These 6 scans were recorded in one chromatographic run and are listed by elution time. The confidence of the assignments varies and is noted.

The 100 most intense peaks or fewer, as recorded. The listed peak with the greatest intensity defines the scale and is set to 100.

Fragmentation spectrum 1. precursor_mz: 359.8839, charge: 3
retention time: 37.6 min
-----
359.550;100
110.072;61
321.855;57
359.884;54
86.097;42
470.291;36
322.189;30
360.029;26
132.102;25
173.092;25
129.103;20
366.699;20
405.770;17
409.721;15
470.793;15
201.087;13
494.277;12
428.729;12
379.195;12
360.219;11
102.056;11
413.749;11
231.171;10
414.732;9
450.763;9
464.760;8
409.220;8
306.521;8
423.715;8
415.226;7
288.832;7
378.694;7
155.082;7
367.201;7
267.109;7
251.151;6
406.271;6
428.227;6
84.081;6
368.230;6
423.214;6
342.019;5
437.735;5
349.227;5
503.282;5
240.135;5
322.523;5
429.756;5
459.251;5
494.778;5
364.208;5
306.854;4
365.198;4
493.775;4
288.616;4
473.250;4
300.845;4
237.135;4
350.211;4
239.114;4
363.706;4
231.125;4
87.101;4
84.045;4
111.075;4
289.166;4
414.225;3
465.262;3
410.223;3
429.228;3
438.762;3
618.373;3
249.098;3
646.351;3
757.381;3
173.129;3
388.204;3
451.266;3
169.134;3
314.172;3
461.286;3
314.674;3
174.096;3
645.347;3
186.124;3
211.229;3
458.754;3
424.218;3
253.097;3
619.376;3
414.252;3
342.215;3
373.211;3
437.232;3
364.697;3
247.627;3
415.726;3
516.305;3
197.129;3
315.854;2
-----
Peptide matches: no reliable match

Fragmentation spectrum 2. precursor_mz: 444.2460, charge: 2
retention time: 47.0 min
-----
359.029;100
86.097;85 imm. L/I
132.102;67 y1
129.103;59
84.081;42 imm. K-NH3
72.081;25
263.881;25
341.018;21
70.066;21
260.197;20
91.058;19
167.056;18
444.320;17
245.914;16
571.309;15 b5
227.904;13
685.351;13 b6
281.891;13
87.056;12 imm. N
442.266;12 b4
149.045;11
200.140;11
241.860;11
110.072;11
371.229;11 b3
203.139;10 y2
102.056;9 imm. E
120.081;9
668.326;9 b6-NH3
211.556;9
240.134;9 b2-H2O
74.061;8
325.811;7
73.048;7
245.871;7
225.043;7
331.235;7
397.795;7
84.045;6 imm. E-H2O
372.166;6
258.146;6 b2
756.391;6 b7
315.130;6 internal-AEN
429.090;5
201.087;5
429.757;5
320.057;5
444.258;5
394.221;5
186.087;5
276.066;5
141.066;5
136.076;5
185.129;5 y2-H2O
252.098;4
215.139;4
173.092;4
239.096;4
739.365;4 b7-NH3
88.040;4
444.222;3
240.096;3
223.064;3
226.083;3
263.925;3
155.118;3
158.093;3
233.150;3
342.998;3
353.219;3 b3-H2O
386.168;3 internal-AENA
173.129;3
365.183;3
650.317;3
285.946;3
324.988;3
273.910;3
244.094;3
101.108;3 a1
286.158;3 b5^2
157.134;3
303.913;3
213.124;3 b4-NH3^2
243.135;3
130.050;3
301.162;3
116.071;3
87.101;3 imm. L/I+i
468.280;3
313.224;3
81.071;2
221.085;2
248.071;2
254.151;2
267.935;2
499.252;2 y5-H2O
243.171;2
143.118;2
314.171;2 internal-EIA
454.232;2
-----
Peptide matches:
#1 KEIAENAL: strong
Modifications: none
Organism: Homo sapiens

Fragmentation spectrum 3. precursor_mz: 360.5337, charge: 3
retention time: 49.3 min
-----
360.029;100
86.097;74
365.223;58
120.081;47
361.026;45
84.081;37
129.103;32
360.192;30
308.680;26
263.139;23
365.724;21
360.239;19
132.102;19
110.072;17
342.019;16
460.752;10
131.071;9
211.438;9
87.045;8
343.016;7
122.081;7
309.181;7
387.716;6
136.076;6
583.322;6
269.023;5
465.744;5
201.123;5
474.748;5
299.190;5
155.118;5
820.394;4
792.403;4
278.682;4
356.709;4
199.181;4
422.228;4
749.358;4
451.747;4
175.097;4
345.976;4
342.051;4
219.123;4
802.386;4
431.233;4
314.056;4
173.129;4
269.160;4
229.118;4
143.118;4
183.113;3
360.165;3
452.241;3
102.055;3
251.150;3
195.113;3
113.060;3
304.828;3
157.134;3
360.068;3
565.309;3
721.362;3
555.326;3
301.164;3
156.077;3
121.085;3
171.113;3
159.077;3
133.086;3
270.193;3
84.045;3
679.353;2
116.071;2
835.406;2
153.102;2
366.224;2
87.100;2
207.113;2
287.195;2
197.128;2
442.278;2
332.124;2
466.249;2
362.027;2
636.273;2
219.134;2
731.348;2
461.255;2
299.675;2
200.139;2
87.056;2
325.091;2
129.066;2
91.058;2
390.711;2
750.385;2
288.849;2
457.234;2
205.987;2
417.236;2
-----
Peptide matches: none found

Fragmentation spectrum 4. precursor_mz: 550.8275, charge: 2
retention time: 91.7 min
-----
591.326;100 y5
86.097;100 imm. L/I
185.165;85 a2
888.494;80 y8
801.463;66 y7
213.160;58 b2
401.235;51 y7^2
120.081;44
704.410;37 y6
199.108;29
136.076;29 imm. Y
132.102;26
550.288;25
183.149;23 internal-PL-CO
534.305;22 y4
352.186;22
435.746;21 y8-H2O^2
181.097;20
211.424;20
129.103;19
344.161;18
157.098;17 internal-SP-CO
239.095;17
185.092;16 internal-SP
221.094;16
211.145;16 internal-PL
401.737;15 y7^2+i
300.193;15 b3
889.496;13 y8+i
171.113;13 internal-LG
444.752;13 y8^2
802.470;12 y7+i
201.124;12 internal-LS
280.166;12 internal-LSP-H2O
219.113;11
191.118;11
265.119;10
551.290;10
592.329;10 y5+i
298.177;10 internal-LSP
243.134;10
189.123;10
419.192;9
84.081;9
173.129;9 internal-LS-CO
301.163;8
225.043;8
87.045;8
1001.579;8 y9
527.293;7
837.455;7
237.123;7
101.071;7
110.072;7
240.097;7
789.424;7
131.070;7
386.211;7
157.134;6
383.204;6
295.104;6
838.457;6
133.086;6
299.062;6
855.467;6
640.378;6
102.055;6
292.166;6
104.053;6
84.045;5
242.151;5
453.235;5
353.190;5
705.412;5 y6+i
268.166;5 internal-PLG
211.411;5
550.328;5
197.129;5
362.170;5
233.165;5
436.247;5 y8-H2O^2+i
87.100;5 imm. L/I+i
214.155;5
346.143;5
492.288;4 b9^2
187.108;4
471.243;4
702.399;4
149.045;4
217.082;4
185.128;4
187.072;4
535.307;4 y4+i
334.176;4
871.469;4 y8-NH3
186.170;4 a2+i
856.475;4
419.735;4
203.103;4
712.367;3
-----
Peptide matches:
#1 VLSPLGPYRV: very strong
Modifications: none
Organism: Homo sapiens

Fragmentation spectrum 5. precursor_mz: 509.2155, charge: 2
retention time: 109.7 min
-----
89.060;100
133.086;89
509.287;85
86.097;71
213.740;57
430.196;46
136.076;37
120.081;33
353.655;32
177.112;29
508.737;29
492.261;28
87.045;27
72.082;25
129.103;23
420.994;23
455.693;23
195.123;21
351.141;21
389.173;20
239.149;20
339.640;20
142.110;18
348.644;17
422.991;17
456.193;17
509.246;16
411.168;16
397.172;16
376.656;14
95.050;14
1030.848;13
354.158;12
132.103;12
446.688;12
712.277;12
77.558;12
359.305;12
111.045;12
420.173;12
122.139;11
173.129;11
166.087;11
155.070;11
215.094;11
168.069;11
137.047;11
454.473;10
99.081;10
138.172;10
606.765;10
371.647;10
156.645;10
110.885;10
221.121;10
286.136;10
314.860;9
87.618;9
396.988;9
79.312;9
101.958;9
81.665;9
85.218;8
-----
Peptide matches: not identified

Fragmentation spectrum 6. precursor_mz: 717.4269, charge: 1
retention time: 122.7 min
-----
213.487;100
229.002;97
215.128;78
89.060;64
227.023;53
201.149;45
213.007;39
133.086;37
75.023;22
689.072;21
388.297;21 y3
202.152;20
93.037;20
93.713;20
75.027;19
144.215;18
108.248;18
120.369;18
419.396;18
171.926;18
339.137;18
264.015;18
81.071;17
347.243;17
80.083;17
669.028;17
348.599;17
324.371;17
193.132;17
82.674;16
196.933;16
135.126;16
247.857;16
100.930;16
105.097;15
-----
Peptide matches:
#1 GAGGSKKL: weak

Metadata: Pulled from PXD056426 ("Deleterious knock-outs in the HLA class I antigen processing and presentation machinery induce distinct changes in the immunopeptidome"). Organism(s): Homo sapiens. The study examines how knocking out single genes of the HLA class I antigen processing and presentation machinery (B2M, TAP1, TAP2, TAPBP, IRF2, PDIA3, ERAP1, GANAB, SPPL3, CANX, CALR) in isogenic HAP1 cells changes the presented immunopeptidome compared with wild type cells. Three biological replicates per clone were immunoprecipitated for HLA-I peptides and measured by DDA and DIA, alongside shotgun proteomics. Experimental condition: strain: HAP1; material: cultured cells; extract: HLA class I immunopeptides (W6/32 immunoprecipitation). Protease: none. Spectra from Q Exactive HF, fragmentation method HCD.